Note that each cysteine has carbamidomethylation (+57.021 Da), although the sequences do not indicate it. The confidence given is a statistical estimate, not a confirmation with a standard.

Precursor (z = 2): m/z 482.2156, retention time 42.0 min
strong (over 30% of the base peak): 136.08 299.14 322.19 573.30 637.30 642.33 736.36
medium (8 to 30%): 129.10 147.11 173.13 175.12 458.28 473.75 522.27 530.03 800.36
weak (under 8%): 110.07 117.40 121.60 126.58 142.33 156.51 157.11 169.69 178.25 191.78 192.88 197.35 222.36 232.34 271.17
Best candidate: YYDSM[+15.9949]IR
Confidence: confident
Competing matches: -
Modifications: oxidation on M5
Molecular formula: C42H62N10O14S
Calculated monoisotopic mass: 962.4168 Da
Precursor error: -0.1 ppm
Backbone bonds with an ion: 4 of 6
From protein: PCI domain-containing protein (rpn-5, Q19324)
Protein's organism: Caenorhabditis elegans
Neutral mass: 962.417 Da
Order taken from the database: S4-I6
Fragment assignments:
m/z 175.12: y1 +R
m/z 522.27: y4 +SM[+15.9949]I
m/z 637.30: y5 +D
m/z 800.36: y6 +Y
m/z 157.11: y1-H2O
m/z 573.30: y5-CH4SO
m/z 736.36: y6-CH4SO
m/z 299.14: a2
m/z 136.08: Y immonium

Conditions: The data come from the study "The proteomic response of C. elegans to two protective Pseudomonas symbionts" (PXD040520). Source species: Caenorhabditis elegans. Experimental condition: material: whole body; genotype: wild type; treatment: Escherichia coli OP50 (control); time: 12 h post L4 (young adult); medium: peptone-free medium plates. Digestion: trypsin. Spectra were acquired by HCD fragmentation; the instrument was Orbitrap Fusion Lumos.